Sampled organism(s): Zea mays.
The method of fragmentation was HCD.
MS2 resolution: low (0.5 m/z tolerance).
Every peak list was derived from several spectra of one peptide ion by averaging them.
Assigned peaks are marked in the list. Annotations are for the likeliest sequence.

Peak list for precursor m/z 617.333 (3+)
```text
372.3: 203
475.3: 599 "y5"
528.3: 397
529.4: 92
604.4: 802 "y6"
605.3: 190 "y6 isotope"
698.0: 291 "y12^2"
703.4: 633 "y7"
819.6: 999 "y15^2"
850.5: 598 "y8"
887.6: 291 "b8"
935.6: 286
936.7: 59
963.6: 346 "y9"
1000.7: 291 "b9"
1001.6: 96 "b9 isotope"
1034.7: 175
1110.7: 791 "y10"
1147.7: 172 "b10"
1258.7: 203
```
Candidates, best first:
* VIGVSHFFLFVEGEAAK, firm
Modified residues: none
Monoisotopic mass: 1848.9774 Da
Bond coverage: 8 of 16